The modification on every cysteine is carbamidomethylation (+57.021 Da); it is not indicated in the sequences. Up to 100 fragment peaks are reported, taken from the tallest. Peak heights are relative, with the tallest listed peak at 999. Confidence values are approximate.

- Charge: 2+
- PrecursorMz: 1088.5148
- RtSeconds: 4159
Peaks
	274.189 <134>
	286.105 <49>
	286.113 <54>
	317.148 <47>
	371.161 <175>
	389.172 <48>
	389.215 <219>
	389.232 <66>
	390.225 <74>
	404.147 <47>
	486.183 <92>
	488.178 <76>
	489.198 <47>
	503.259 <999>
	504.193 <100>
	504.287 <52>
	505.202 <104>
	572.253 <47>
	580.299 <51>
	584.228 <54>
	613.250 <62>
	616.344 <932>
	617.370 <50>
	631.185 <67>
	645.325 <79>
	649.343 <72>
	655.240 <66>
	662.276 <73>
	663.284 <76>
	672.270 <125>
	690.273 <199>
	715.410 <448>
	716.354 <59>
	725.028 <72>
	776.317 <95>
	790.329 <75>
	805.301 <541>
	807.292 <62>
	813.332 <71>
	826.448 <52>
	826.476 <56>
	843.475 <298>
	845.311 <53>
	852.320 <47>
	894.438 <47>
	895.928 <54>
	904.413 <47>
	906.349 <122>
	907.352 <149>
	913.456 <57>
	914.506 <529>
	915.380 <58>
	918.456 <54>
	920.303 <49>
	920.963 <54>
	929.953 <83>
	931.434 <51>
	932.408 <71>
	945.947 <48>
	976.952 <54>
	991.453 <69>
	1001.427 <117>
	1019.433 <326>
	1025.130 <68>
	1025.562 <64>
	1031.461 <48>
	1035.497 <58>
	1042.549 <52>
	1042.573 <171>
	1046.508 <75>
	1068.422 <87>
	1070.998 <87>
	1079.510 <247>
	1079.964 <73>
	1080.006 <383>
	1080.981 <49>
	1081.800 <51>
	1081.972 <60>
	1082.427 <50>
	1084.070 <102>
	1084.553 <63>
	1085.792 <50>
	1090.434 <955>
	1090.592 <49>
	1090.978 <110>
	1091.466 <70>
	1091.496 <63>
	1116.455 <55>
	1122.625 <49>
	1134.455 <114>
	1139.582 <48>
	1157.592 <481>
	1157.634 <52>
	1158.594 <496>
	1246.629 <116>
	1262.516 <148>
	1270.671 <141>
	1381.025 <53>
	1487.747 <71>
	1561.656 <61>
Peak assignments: 274.189: y2 +VR, 389.215: y3 +D, 503.259: y4 +N, 616.344: y5 +I, 715.410: y6 +V, 843.475: y7 +Q, 914.506: y8 +A, 1042.573: y9 +Q, 1157.592: y10 +D, 1270.671: y11 +I, 894.438: y15++, 929.953: y16++ +A, 389.172: b4, 504.193: b5 +D, 690.273: b6 +W, 805.301: b7 +D, 906.349: b8 +T, 1019.433: b9 +I, 1134.455: b10 +D, 1262.516: b11 +Q, 826.448: y7-NH3, 1139.582: y10-H2O, 371.161: b4-H2O, 486.183: b5-H2O, 672.270: b6-H2O, 1001.427: b9-H2O, 1116.455: b10-H2O, 662.276: a6, 1079.510: precursor-H2O++, 1080.006: precursor-NH3++, 488.178: internal-ADWD, 1158.594: y10 isotope
Top candidate: TSEADWDTIDQAQVINDVR (99%)
Modified residues: none
Monoisotopic mass: 2175.0080 Da
Backbone bonds with an ion: 15 of 18
Neutral mass: 2175.015 Da

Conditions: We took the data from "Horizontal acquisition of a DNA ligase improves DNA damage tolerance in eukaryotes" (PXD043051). Organism of origin: Adineta vaga. Conditions of this sample: material: whole animal soluble protein extract. The protein sample was treated with trypsin for digestion. Measured on timsTOF Pro.